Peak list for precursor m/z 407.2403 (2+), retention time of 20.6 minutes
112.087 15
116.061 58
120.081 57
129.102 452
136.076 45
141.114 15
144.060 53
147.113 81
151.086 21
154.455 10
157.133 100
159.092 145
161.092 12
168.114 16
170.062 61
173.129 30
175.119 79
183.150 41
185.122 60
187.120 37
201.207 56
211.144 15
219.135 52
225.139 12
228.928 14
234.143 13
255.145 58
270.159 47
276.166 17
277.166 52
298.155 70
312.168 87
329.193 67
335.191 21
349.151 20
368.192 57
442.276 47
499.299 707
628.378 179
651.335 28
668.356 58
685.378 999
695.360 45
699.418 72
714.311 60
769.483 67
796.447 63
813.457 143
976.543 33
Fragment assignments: 175.12 (y1 +R), 329.19 (y3 +GP), 442.28 (y4 +L), 499.30 (y5 +G), 685.38 (y6 +W), 255.15 (y2-17), 312.17 (y3-17), 668.36 (y6-17), 298.16 (b2-17), 234.14 (b4-18^2), 112.09 (Imm-R-17), 159.09 (Imm-W)
What it could be:
1) KWGLGPR: 0.99
Intensity explained: 52%
Bonds covered: 5 of 6
Measured neutral mass: 812.466 Da
Order not fixed by the main ion series: G5-P6

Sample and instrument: The sample was prepared from Arabidopsis thaliana. Conditions of this sample: extract: anti-GFP immunoprecipitation. The digest was prepared with trypsin. The peptides were measured on Orbitrap Exploris 480.